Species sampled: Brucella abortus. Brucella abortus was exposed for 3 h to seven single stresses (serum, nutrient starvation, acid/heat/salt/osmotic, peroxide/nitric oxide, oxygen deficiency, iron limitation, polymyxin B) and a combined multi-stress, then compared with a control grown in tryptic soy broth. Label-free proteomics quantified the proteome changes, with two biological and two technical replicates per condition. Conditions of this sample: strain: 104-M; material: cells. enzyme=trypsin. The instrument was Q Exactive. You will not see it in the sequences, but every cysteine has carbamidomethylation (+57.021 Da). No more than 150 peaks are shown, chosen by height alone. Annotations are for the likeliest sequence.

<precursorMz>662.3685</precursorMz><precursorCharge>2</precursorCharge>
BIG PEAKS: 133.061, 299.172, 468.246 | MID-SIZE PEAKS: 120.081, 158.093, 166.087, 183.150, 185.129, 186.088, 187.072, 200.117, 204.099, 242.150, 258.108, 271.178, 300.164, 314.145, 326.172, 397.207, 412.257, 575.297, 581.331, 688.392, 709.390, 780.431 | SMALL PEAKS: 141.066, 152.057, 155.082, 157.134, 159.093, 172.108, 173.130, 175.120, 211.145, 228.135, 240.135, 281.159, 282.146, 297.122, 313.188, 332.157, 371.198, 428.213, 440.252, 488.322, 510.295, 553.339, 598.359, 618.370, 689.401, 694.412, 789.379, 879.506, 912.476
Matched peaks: 133.061 = y1; 204.099 = y2; 332.157 = y3; 912.476 = y9; 186.088 = b2; 299.172 = b3; 412.257 = b4; 187.072 = y2-17; 314.145 = y3-18; 428.213 = y4-17; 281.159 = b3-18; 282.146 = b3-17; 158.093 = a2; 271.178 = a3; 157.134 = int. AL-28; 183.150 = int. LP-28; 185.129 = int. AL; 211.145 = int. LP; 242.150 = int. IQ; 258.108 = int. DAA; 313.188 = int. AIQ; 326.172 = int. PID; 397.207 = int. PIDA; 468.246 = int. PIDAA; 581.331 = int. PIDAAI
Interpretation: NALLPIDAAIQAN
Match confidence: very strong, 99%
Other candidates: nothing close
PTMs: none | Calculated mass: 1322.7194 Da | Cleavages seen: 6 of 12 | Source protein: RNA polymerase sigma factor RpoD (rpoD, Q57C32) | Location: 586-598 | Specificity: one end was not made by the enzyme